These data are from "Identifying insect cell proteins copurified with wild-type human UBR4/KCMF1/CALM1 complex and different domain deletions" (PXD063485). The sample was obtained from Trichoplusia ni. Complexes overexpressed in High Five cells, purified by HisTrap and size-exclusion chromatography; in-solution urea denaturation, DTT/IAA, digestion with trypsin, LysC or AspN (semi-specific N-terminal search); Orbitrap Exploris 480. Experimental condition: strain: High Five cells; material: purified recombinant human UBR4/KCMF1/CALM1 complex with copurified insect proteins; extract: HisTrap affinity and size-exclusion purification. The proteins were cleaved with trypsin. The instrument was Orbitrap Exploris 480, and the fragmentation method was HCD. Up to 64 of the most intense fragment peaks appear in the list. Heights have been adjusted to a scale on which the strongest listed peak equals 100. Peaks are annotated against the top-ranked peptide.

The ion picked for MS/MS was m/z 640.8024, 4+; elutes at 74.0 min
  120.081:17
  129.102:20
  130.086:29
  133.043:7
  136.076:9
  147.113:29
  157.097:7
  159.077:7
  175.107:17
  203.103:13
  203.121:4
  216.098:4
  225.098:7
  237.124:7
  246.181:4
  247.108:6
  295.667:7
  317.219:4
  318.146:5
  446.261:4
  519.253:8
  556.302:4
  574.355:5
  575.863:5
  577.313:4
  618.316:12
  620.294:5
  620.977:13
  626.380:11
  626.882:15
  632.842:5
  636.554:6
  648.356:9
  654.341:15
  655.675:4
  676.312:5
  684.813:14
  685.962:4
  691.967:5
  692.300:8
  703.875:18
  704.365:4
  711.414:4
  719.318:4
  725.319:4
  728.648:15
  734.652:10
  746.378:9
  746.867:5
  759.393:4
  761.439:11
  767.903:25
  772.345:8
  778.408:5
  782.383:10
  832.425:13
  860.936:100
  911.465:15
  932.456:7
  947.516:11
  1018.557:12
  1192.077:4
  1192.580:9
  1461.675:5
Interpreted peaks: y1 +K 147.113; y2 +V 246.181; y5 +SQL 574.355; y6 +H 711.414; y10 1192.580; b2 +HS 225.098; b9^2+ 519.253; b11^2+ +MA 620.294; b12^2+ +E 684.813; b18^3+ 691.967; b19^3+ +Q 734.652; b20^3+ +L 772.345; y1-18 129.102; y1-17 130.086; imm. F 120.081; imm. C(cam) 133.043; b18^3+ isotope 692.300
Possible peptides: {"HSDEELRGLMAEC(+57.02)SSFHSQLVK": "fairly high"}
PTMs: carbamidomethylation on C13
Monoisotopic mass: 2559.1846 Da
Mass error: -1.6 ppm
Matched intensity: 28%
Bonds covered: 10 of 21
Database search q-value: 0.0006